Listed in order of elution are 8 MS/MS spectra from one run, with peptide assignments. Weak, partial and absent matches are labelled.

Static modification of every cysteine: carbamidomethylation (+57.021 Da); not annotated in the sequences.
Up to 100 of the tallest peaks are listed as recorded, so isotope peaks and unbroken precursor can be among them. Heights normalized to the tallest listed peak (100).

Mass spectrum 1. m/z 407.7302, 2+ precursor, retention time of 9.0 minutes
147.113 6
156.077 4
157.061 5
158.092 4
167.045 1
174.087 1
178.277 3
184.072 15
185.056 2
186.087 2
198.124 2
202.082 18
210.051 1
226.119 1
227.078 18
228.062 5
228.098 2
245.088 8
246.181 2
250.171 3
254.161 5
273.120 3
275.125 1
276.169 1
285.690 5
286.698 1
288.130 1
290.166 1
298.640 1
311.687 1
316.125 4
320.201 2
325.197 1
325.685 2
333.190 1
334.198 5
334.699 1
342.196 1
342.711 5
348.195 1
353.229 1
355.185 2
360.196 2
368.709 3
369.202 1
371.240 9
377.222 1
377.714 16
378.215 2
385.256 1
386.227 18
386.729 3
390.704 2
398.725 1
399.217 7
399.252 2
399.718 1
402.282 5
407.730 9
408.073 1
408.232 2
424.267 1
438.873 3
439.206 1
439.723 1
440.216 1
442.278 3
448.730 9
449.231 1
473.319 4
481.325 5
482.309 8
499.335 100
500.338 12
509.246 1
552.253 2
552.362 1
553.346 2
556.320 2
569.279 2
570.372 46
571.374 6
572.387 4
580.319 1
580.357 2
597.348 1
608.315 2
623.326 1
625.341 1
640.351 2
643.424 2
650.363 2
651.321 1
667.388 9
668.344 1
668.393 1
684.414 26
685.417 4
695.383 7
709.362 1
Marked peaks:
- 147.113: y1
- 246.181: y2
- 402.282: y3
- 499.335: y4
- 250.171: y4^2
- 570.372: y5
- 285.690: y5^2
- 684.414: y6
- 342.711: y6^2
- 245.088: b2
- 316.125: b3
- 569.279: b5
- 668.344: b6
- 385.256: y3-NH3
- 481.325: y4-H2O
- 482.309: y4-NH3
- 553.346: y5-NH3
- 667.388: y6-NH3
- 334.198: y6-NH3^2
- 227.078: b2-H2O
- 228.062: b2-NH3
- 552.253: b5-NH3
- 651.321: b6-NH3
- 288.130: a3
- 640.351: a6
- 398.725: precursor-H2O^2
- 399.217: precursor-NH3^2
- 407.730: precursor^2
- 158.092: int(NA-CO)
- 186.087: int(NA)
- 254.161: int(PR)
- 325.197: int(APR)
- 353.229: int(PRV)
- 424.267: int(APRV)
- 334.699: y6-NH3^2 iso1
- 399.718: precursor-NH3^2 iso1
- 408.232: precursor^2 iso1
- 500.338: y4 iso1
- 571.374: y5 iso1
- 668.393: y6-NH3 iso1
- 685.417: y6 iso1
Peptide matches:
1. (+43.01)-SNAPRVK (85%)
Formula: C33H59N13O11; Cleavages seen: 6 of 6; Order taken from the database: none

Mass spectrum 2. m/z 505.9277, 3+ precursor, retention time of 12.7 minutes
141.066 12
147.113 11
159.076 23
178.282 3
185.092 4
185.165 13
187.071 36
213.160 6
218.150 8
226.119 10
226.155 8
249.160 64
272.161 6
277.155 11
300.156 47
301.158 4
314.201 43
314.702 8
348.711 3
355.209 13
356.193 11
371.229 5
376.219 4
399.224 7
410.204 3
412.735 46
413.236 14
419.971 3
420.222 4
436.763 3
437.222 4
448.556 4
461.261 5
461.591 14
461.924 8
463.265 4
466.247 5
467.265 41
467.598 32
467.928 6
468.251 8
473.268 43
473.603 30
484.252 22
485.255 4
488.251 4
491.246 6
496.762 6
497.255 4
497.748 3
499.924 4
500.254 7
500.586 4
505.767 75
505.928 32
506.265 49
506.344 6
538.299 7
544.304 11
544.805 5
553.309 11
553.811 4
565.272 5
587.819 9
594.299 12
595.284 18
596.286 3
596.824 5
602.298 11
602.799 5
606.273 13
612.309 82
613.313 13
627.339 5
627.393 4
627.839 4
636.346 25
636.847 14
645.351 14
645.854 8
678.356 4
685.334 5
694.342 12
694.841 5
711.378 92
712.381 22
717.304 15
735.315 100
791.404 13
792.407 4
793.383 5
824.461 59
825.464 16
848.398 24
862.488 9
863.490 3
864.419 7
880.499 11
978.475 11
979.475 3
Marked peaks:
- 147.113: y1
- 627.393: y5
- 314.201: y5^2
- 978.475: y8
- 602.298: y10^2
- 694.342: y12^2
- 226.155: b2
- 538.299: b5
- 685.334: b12^2
- 348.711: y6-H3PO4^2
- 880.499: y8-H3PO4
- 553.309: y10-H3PO4^2
- 596.824: y11-H3PO4^2
- 645.351: y12-H3PO4^2
- 791.404: b8-H3PO4
- 636.346: b12-H3PO4^2
- 473.268: precursor-H3PO4^3
- 499.924: precursor-H2O^3
- 500.254: precursor-NH3^3
- 505.928: precursor^3
- 410.204: int(PSPQ)
- 314.702: y5^2 iso1
- 473.603: precursor-H3PO4^3 iso1
- 500.586: precursor-NH3^3 iso1
- 506.265: precursor^3 iso1
- 553.811: y10-H3PO4^2 iso1
- 602.799: y10^2 iso1
- 636.847: b12-H3PO4^2 iso1
- 645.854: y12-H3PO4^2 iso1
- 694.841: y12^2 iso1
- 792.407: b8-H3PO4 iso1
- 979.475: y8 iso1
Peptide matches:
1. KPSPQPSS(+79.97)PRQVK (95%)
Formula: C62H107N20O22P; Cleavages seen: 6 of 12; Taxon: Homo sapiens; Order taken from the database: P4-Q5, P6-S8, P9-V12

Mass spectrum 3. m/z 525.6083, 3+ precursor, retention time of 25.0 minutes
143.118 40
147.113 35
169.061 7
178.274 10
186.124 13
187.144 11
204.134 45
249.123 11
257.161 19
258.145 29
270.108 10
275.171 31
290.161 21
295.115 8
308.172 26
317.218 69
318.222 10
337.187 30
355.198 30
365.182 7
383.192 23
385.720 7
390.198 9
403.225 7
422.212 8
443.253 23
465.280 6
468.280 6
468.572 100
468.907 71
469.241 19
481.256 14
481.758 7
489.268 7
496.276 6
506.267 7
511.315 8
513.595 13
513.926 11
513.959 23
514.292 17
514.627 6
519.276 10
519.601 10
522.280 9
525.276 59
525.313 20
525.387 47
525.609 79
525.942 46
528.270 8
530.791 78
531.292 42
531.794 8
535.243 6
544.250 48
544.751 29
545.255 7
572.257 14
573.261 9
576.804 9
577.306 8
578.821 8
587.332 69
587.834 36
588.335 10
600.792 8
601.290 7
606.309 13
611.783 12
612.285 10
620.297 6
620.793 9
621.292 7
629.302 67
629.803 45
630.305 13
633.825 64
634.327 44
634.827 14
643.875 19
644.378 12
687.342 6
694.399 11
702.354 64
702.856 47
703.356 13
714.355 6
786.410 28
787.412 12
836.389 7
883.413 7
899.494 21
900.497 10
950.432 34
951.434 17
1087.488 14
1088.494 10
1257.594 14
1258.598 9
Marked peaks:
- 147.113: y1
- 204.134: y2
- 317.218: y3
- 519.276: y5
- 606.309: y6
- 883.413: y8
- 576.804: y10^2
- 633.825: y11^2
- 702.354: y12^2
- 468.572: y12^3
- 506.267: y13^3
- 308.172: b3
- 422.212: b4
- 403.225: b7^2
- 528.270: b9^2
- 1257.594: b11
- 629.302: b11^2
- 714.355: b13^2
- 186.124: y2-H2O
- 290.161: b3-H2O
- 620.297: b11-H2O^2
- 620.793: b11-NH3^2
- 143.118: a2
- 519.601: precursor-NH3^3
- 525.276: precursor^3
- 787.412: precursor^2
- 318.222: y3 iso1
- 468.907: y12^3 iso1
- 469.241: y12^3 iso2
- 525.609: precursor^3 iso1
- 525.942: precursor^3 iso2
- 577.306: y10^2 iso1
- 621.292: b11-NH3^2 iso1
- 629.803: b11^2 iso1
- 630.305: b11^2 iso2
- 634.327: y11^2 iso1
- 634.827: y11^2 iso2
- 702.856: y12^2 iso1
- 703.356: y12^2 iso2
- 1258.598: b11 iso1
Peptide matches:
1. GLHNLRNYSSDLGK via the M+1 peak (99%)
Formula: C67H108N22O22; Cleavages seen: 11 of 13; Taxon: Homo sapiens; Order taken from the database: L5-R6, S10-D11

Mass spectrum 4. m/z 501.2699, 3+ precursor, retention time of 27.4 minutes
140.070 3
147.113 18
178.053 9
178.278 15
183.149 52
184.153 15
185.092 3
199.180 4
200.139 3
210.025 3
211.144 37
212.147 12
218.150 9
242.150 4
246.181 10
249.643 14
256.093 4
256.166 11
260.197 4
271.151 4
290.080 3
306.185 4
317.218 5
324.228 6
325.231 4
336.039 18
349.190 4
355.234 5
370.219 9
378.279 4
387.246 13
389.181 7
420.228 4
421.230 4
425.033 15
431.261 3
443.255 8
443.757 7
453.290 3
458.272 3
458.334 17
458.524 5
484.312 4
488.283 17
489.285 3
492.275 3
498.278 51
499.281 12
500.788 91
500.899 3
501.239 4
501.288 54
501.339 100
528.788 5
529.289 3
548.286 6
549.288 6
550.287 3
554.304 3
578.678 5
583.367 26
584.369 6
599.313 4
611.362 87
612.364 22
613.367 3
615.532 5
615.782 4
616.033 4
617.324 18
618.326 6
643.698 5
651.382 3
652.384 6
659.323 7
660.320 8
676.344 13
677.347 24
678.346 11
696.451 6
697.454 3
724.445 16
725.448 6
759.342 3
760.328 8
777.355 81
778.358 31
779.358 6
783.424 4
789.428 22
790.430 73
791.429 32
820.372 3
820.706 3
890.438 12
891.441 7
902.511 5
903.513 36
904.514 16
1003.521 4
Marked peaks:
- 147.113: y1
- 260.197: y2
- 317.218: y3
- 431.261: y4
- 488.283: y5
- 617.324: y6
- 777.355: y7
- 389.181: y7^2
- 890.438: y8
- 1003.521: y9
- 271.151: b2
- 370.219: b3
- 498.278: b4
- 249.643: b4^2
- 611.362: b5
- 306.185: b5^2
- 724.445: b6
- 599.313: y6-H2O
- 759.342: y7-H2O
- 760.328: y7-NH3
- 583.367: a5
- 696.451: a6
- 355.234: int(QLI)
- 489.285: y5 iso1
- 499.281: b4 iso1
- 584.369: a5 iso1
- 612.364: b5 iso1
- 613.367: b5 iso2
- 618.326: y6 iso1
- 697.454: a6 iso1
- 725.448: b6 iso1
- 778.358: y7 iso1
- 779.358: y7 iso2
- 891.441: y8 iso1
Peptide matches:
1. RNVQLICEGNGLK via the M+1 peak (99%)
Formula: C62H109N21O20S; Cleavages seen: 11 of 12; Order taken from the database: R1-N2

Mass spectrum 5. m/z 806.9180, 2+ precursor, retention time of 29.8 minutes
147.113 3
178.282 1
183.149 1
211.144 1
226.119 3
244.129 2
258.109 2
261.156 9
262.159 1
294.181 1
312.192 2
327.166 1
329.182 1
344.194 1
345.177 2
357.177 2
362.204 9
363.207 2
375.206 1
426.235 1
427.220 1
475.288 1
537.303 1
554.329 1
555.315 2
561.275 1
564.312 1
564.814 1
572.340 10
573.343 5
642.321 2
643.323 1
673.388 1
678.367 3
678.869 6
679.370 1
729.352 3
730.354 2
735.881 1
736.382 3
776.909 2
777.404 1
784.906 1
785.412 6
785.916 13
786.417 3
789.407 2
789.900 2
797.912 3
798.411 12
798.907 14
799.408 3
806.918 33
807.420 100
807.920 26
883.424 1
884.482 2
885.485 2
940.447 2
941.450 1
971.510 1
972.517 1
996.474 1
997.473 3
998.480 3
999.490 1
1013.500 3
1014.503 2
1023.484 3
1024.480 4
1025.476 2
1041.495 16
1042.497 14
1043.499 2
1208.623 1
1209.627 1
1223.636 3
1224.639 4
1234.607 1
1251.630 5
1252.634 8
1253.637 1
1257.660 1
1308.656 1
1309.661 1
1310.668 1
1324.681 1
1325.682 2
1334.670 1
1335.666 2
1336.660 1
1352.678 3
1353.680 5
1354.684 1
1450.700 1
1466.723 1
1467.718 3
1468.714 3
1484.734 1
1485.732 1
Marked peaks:
- 147.113: y1
- 261.156: y2
- 362.204: y3
- 475.288: y4
- 572.340: y5
- 673.388: y6
- 884.482: y9
- 971.510: y10
- 564.312: y11^2
- 678.367: y13^2
- 735.881: y14^2
- 258.109: b2
- 357.177: b3
- 642.321: b5
- 729.352: b6
- 883.424: b8
- 940.447: b9
- 1041.495: b10
- 1251.630: b12
- 1352.678: b13
- 1466.723: b14
- 244.129: y2-NH3
- 344.194: y3-H2O
- 345.177: y3-NH3
- 554.329: y5-H2O
- 555.315: y5-NH3
- 1023.484: b10-H2O
- 1234.607: b12-NH3
- 1334.670: b13-H2O
- 329.182: a3
- 1013.500: a10
- 1223.636: a12
- 1324.681: a13
- 797.912: precursor-H2O^2
- 798.411: precursor-NH3^2
- 806.918: precursor^2
- 183.149: int(PL-CO)
- 211.144: int(PL)
- 294.181: int(TPL-H2O)
- 312.192: int(TPL)
- 426.235: int(PLTN)
- 262.159: y2 iso1
- 363.207: y3 iso1
- 564.814: y11^2 iso1
- 573.343: y5 iso1
- 643.323: b5 iso1
- 730.354: b6 iso1
- 798.907: precursor-NH3^2 iso1
- 799.408: precursor-NH3^2 iso2
- 885.485: y9 iso1
- 941.450: b9 iso1
- 972.517: y10 iso1
- 1014.503: a10 iso1
- 1024.480: b10-H2O iso1
- 1025.476: b10-H2O iso2
- 1042.497: b10 iso1
- 1043.499: b10 iso2
- 1224.639: a12 iso1
- 1325.682: a13 iso1
- 1353.680: b13 iso1
- 1354.684: b13 iso2
Peptide matches:
1. (+43.01)-VDVERSPGGTPLTNK (90%)
Formula: C67H113N21O25; Cleavages seen: 13 of 14; Taxon: Homo sapiens; Order taken from the database: P7-G8

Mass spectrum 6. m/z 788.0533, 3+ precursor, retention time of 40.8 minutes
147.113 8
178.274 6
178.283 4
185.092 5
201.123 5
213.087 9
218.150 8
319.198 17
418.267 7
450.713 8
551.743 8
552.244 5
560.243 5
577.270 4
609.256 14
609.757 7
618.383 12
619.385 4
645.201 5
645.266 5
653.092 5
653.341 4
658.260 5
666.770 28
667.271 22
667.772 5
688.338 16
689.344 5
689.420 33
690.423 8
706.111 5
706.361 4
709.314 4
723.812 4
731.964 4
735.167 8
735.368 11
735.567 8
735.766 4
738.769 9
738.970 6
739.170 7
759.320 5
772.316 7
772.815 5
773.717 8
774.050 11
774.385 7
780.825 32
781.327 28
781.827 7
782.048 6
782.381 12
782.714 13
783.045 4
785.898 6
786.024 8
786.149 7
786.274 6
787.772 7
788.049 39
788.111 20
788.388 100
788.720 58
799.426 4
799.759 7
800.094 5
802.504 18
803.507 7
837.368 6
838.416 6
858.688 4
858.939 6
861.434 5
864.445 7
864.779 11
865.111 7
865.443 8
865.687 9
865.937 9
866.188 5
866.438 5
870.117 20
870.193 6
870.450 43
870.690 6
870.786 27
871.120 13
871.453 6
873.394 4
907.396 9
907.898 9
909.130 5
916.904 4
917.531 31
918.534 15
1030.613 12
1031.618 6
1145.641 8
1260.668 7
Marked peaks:
- 147.113: y1
- 218.150: y2
- 319.198: y3
- 418.267: y4
- 618.383: y6
- 689.420: y7
- 802.504: y8
- 917.531: y9
- 1030.613: y10
- 1145.641: y11
- 1260.668: y12
- 560.243: b5
- 688.338: b6
- 450.713: b8^2
- 551.743: b10^2
- 609.256: b11^2
- 666.770: b12^2
- 780.825: b14^2
- 837.368: b15^2
- 201.123: y2-NH3
- 658.260: b12-NH3^2
- 772.316: b14-NH3^2
- 907.396: b17-H2O^2
- 782.048: precursor-H2O^3
- 782.381: precursor-NH3^3
- 788.049: precursor^3
- 185.092: int(PD-CO)
- 213.087: int(PD)
- 645.201: int(PDSDDD)
- 552.244: b10^2 iso1
- 609.757: b11^2 iso1
- 619.385: y6 iso1
- 667.271: b12^2 iso1
- 667.772: b12^2 iso2
- 689.344: b6 iso1
- 690.423: y7 iso1
- 772.815: b14-NH3^2 iso1
- 781.327: b14^2 iso1
- 781.827: b14^2 iso2
- 782.714: precursor-NH3^3 iso1
- 783.045: precursor-NH3^3 iso2
- 788.388: precursor^3 iso1
- 788.720: precursor^3 iso2
- 803.507: y8 iso1
- 907.898: b17-H2O^2 iso1
- 918.534: y9 iso1
- 1031.618: y10 iso1
Peptide matches:
1. (+43.01)-SSGREKPDSDDDLDIASLVTAK (65%)

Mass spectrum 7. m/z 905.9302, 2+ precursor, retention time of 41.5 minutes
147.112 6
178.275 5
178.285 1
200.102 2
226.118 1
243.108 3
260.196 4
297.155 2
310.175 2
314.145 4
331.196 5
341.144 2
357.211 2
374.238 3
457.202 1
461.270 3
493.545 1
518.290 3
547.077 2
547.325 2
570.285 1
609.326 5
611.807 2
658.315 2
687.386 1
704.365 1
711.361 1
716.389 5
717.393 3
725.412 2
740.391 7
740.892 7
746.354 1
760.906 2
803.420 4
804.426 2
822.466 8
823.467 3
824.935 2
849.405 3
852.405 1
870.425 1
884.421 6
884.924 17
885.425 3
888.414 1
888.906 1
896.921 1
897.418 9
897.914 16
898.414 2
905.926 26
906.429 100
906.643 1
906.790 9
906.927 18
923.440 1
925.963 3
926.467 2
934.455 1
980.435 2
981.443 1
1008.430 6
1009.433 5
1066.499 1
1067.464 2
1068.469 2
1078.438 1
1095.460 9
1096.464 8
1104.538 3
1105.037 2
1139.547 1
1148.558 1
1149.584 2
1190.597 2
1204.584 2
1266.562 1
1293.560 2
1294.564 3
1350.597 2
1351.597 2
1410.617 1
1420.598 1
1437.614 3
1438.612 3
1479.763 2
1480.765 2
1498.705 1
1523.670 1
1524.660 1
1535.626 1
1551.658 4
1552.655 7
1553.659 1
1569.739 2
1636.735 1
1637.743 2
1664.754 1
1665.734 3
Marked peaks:
- 147.112: y1
- 260.196: y2
- 374.238: y3
- 461.270: y4
- 518.290: y5
- 716.389: y7
- 803.420: y8
- 934.455: y9
- 243.108: b2
- 314.145: b3
- 746.354: b6
- 1008.430: b8
- 1095.460: b9
- 1293.560: b11
- 1350.597: b12
- 1437.614: b13
- 1551.658: b14
- 1664.754: b15
- 357.211: y3-NH3
- 1204.584: y11-NH3
- 1078.438: b9-NH3
- 1420.598: b13-NH3
- 980.435: a8
- 1067.464: a9
- 1523.670: a14
- 896.921: precursor-H2O^2
- 897.418: precursor-NH3^2
- 905.926: precursor^2
- 457.202: int(PTGSN)
- 570.285: int(PTGSNL)
- 717.393: y7 iso1
- 804.426: y8 iso1
- 897.914: precursor-NH3^2 iso1
- 898.414: precursor-NH3^2 iso2
- 981.443: a8 iso1
- 1009.433: b8 iso1
- 1068.469: a9 iso1
- 1096.464: b9 iso1
- 1351.597: b12 iso1
- 1438.612: b13 iso1
Peptide matches:
1. (+43.01)-AQAFERMMSPTGSNLK (85%)
Formula: C75H123N23O25S2; Cleavages seen: 11 of 15; Taxon: Homo sapiens; Order taken from the database: A1-Q2, F4-R6, P10-T11

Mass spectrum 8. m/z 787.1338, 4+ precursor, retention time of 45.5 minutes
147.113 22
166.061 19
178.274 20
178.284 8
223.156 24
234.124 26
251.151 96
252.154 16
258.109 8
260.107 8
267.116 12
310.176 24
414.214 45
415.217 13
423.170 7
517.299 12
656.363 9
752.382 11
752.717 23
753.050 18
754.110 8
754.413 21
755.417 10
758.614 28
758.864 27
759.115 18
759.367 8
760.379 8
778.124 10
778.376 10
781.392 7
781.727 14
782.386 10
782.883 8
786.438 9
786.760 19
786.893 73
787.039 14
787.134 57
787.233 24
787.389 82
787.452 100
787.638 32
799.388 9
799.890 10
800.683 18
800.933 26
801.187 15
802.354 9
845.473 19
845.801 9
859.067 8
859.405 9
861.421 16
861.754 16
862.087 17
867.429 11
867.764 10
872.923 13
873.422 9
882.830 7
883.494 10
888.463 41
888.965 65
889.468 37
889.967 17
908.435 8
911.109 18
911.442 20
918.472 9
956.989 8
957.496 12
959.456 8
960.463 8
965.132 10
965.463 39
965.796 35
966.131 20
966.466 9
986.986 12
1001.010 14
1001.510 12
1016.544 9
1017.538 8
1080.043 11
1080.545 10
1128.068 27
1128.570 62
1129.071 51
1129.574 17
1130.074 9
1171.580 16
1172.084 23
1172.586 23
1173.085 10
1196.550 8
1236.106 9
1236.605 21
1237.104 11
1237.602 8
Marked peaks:
- 147.113: y1
- 310.176: y2
- 754.413: y6
- 1016.544: y8
- 888.463: y14^2
- 956.989: y15^2
- 1128.068: y19^2
- 752.382: y19^3
- 1171.580: y20^2
- 781.392: y20^3
- 1236.106: y21^2
- 965.132: y24^3
- 251.151: b2
- 414.214: b3
- 802.354: b6
- 223.156: a2
- 782.386: precursor-NH3^4
- 423.170: int(YMQ)
- 760.379: int(PMLRFD)
- 252.154: b2 iso1
- 415.217: b3 iso1
- 752.717: y19^3 iso1
- 753.050: y19^3 iso2
- 755.417: y6 iso1
- 781.727: y20^3 iso1
- 888.965: y14^2 iso1
- 889.468: y14^2 iso2
- 889.967: y14^2 iso3
- 957.496: y15^2 iso1
- 965.463: y24^3 iso1
- 965.796: y24^3 iso2
- 966.131: y24^3 iso3
- 1017.538: y8 iso1
- 1128.570: y19^2 iso1
- 1129.071: y19^2 iso2
- 1129.574: y19^2 iso3
- 1172.084: y20^2 iso1
- 1172.586: y20^2 iso2
- 1173.085: y20^2 iso3
- 1236.605: y21^2 iso1
- 1237.104: y21^2 iso2
- 1237.602: y21^2 iso3
Peptide matches:
1. LHYMQESPGTSHPMLRFDYVPSFLYK via the M+2 peak (99%)
Formula: C146H211N35O39S2; Cleavages seen: 11 of 25; Taxon: Homo sapiens; Order taken from the database: L1-H2, M4-Q5, P8-S11, P13-D18, Y19-V20, P21-L24

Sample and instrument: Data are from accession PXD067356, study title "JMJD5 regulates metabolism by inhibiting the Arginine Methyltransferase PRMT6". Species listed for the study: Homo sapiens and Mus musculus. Sample details: genotype: JMJD5 catalytically dead mutant. The sample was digested using trypsin. Measured on Orbitrap Fusion Lumos (HCD).